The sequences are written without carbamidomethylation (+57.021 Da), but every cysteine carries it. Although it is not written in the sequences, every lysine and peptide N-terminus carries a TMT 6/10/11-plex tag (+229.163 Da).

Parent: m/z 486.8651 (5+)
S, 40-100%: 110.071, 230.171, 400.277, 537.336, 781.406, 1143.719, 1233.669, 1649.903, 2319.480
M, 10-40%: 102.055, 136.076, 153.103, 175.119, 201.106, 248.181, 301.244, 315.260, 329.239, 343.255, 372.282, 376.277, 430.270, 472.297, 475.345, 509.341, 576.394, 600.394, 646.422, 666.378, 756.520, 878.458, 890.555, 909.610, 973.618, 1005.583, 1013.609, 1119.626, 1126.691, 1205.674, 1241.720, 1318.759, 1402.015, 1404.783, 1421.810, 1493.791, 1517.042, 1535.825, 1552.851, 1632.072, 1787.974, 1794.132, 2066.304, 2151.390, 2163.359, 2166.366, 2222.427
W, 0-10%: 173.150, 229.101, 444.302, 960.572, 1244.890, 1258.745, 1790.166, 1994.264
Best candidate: VAHEDPMYDIIRDNKR, secure, 99%
Mods: only the fixed ones; Monoisotopic mass: 2429.2891 Da; Precursor error: +0.0 ppm; Explained intensity: 56%; Backbone bonds with an ion: 11 of 15; Measured neutral mass: 2429.289 Da
Assignments: 175.119 [y1+], 646.422 [y3+], 1143.719 [y7+], 1258.745 [y8+], 1421.810 [y9+], 1552.851 [y10+], 1649.903 [y11+], 329.239 [b1+], 400.277 [b2+], 537.336 [b3+], 666.378 [b4+], 781.406 [b5+], 878.458 [b6+], 1013.609 [y6-NH3+], 1126.691 [y7-NH3+], 1241.720 [y8-NH3+], 1404.783 [y9-NH3+], 1535.825 [y10-NH3+], 301.244 [a1+], 372.282 [a2+], 509.341 [a3+], 201.106 [PM-CO internal], 229.101 [PM internal], 102.055 [imm(E)], 110.071 [imm(H)], 136.076 [imm(Y)], 230.171 [cleaved tag]

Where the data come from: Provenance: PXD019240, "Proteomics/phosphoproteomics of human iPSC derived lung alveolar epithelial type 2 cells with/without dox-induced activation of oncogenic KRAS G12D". Material from Homo sapiens was analysed. Sample details: strain: iPSC line with NKX2-1 GFP and SFTPC tdTomato reporters; material: iPSC-derived alveolar epithelial type 2 cells; genotype: doxycycline-inducible KRAS G12D in AAVS1; extract: whole proteome; tmt mix: doxycycline vs vehicle. The protease here was trypsin. The measurements were made on Q Exactive HF-X. Fragment peaks have been charge-reduced to 1+ wherever their charge could be determined.